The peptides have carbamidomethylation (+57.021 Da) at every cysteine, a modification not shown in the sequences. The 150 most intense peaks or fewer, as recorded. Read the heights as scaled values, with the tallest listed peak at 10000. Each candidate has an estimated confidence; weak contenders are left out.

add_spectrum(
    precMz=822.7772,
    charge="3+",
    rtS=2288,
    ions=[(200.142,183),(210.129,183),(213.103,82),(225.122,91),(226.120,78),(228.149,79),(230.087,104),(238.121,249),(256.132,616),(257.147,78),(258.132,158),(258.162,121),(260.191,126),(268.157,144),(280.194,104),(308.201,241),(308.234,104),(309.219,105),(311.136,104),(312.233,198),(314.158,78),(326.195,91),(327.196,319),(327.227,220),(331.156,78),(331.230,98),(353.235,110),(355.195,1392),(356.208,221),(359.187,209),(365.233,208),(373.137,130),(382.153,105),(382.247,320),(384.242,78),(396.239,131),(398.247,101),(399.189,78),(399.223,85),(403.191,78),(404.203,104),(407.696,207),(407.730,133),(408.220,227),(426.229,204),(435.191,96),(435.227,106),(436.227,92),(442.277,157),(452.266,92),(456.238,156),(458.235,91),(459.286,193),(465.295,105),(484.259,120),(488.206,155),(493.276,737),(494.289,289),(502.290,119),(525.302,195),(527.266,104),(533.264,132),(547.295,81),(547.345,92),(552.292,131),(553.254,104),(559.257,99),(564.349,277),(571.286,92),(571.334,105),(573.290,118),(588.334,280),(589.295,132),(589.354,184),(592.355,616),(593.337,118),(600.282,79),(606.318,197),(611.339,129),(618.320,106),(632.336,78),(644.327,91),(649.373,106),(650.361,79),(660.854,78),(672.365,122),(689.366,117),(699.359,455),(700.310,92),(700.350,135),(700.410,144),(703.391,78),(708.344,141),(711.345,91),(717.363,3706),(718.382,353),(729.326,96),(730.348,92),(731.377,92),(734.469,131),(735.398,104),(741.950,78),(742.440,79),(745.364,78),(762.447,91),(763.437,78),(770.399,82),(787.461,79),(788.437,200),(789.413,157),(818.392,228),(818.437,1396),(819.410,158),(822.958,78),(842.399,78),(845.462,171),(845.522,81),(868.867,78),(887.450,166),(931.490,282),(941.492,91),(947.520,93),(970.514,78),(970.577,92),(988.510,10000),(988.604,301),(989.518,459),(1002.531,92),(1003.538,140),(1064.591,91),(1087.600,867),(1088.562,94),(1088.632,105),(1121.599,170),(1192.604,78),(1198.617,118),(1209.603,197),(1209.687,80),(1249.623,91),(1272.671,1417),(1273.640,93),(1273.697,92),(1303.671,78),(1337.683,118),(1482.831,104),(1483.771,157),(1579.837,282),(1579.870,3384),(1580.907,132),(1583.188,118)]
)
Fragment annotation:
y2: 260.191
y3: 331.230
y4: 459.286
y5: 588.334
y6: 717.363
y6^2: 359.187
y7: 818.437
y8: 931.490
y9: 988.510
y10: 1087.600
y12: 1272.671
y14: 1482.831
y15: 1579.870
b3: 268.157
b4: 355.195
b5: 426.229
b6: 525.302
b7: 672.365
b9: 887.450
y4-NH3: 442.277
y5-NH3: 571.286
y6-H2O: 699.359
y6-NH3: 700.350
y9-H2O: 970.514
y11-NH3: 1198.617
y16-H2O^2: 845.462
b5-H2O: 408.220
a4: 327.196
QP internal: 226.120
PPIGQ internal: 493.276
PSAVFS internal: 589.295
y9 iso1: 989.518
Ranked matches:
#1 AVPSAVFSQPPIGQVGLTEEQAIK (very high)
Theoretical neutral mass: 2465.3166 Da
Mass error: -2.8 ppm
Cleavages seen: 17 of 23
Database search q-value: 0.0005
Protein: Glutathione reductase (COLO4_05102, A0A1R3KRY0)
Position in protein: 420-443
Precursor neutral mass: 2465.310 Da
Order not shown by the fragments: A1-P3, S8-Q9, P11-I12, G13-Q14, I23-K24

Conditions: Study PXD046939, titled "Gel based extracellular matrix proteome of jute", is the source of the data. The sample comes from Corchorus olitorius. The digest was prepared with trypsin. Acquisition instrument: TripleTOF 6600.